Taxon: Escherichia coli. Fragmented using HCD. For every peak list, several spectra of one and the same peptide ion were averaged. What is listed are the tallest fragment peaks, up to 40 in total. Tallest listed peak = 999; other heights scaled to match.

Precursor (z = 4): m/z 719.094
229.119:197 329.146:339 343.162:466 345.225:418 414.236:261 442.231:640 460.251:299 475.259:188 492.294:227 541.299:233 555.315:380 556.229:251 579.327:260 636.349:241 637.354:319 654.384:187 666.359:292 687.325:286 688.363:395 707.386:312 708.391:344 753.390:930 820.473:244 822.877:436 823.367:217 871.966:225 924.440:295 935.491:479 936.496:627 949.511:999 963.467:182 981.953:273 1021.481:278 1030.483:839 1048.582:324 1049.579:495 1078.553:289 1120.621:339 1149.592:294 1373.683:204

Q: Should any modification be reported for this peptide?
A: Yes: carbamidomethylation on C7, deamidation on N9 and carbamidomethylation on C12.

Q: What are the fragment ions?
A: y3 +AVR at 345.225 | y4 +F at 492.294 | y5 +S at 579.327 | y6 +S at 666.359 | y7 +S at 753.390 | y9 +PV at 949.511 | y9^2 at 475.259 | y10 +E at 1078.553 | y11 +A at 1149.592 | y13 +SH at 1373.683 | y17^2 at 924.440 | y18^2 +N(+0.98) at 981.953 | y19^2 +P at 1030.483 | b2 +ID at 229.119 | b3 +N at 343.162 | b4 +V at 442.231 | b5 +L at 555.315 | b6 +V at 654.384 | y19-H2O^2 at 1021.481 | b6-NH3 at 637.354 | a4 at 414.236 | internal-DNV at 329.146

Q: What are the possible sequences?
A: IDNVLVC(+57.02)PN(+0.98)SNC(+57.02)ISHAEPVSSSFAVR
Estimated confidence: very likely, 90%
Could also be: IDNVLVC(+57.02)PNSN(+0.98)C(+57.02)ISHAEPVSSSFAVR (long shot, 10%)
The doubt is over which residue is modified.

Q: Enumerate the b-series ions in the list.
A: b2, b3, b4, b5 and b6.

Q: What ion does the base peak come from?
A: The peak at m/z 949.511 belongs to y9, i.e. the last 9 residues (PVSSSFAVR), charge 1+.

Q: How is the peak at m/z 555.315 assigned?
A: m/z 555.315 = b5; the first 5 residues (IDNVL), charge 1+.